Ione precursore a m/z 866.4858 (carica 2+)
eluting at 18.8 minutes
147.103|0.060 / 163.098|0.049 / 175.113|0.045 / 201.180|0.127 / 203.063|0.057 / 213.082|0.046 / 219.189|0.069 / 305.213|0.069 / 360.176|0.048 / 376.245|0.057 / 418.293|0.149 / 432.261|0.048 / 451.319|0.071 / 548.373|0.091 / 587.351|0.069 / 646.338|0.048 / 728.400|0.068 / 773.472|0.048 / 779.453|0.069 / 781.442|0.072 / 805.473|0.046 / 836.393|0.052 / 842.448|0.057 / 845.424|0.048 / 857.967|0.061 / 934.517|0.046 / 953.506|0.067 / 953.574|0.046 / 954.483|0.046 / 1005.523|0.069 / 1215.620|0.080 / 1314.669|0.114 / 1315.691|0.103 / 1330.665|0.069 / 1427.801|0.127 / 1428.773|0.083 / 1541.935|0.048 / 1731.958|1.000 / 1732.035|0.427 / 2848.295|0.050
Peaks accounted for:
y9+	953.506
y12+ +VFD	1314.669
b1+ +(itraq8)-I	418.293
b4+ +VFD	779.453
precursor-NH3++	857.967
precursor+	1731.958
Candidate: (itraq8)-IVFDTAPTGHTLR [fairly high]
Modifications: an iTRAQ 8-plex tag on the N-terminus
Monoisotopic mass: 1730.9622 Da
Precursor mass error: -3.0 ppm
Intensity explained: 36%
Backbone bonds with an ion: 2 of 12
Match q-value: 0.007
Residues the ladder does not order: V2-D4, T5-R13

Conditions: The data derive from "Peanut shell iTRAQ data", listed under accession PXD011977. The specimen is from Arachis hypogaea. Sample details: run type: fraction series; material: shell; extract: high-pH reversed-phase peptide fraction; itraq channels: mixed treatment conditions. Digestion was done with trypsin. For these measurements the instrument was TripleTOF 5600.